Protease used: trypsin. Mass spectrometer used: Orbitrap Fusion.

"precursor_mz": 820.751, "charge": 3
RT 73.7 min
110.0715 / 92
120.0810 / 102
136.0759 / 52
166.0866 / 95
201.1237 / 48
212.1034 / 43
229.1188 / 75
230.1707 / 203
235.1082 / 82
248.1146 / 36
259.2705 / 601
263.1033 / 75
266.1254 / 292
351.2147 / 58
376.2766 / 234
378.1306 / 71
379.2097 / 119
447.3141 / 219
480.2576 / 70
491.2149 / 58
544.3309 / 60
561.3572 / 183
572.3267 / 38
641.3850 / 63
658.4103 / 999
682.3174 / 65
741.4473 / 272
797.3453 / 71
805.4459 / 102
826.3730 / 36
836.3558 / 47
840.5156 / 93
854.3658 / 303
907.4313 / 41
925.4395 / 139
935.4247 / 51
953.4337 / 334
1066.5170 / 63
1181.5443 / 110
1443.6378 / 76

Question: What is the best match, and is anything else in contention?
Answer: AGHITSDDGVLDFDIVM[+15.9949]PNAK[+229.1629]
Confidence: 99%

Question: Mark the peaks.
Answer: 110.0715 imm(H); 120.0810 imm(F); 201.1237 internal LD-CO; 212.1034 internal PN; 229.1188 internal LD; 230.1707 tag ion; 235.1082 internal DF-CO; 248.1146 b3-H2O; 263.1033 internal DF; 266.1254 b3; 351.2147 a4; 376.2766 y1; 378.1306 internal DFD; 379.2097 b4; 447.3141 y2; 480.2576 b5; 491.2149 internal LDFD; 544.3309 y3-NH3; 561.3572 y3; 641.3850 y4-NH3; 658.4103 y4; 682.3174 b7; 741.4473 y5-CH4SO; 797.3453 b8; 805.4459 y5; 826.3730 a9; 836.3558 b9-H2O; 840.5156 y6-CH4SO; 854.3658 b9; 925.4395 a10; 935.4247 b10-H2O; 953.4337 b10; 1066.5170 b11; 1181.5443 b12; 1443.6378 b14

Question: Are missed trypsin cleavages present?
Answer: No missed sites.

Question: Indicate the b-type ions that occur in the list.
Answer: b3, b4, b5, b7, b8, b9, b10, b11, b12 and b14.

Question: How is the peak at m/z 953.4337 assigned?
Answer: You are looking at b10 at m/z 953.4337, which corresponds to the first 10 residues (AGHITSDDGV), charge 1+.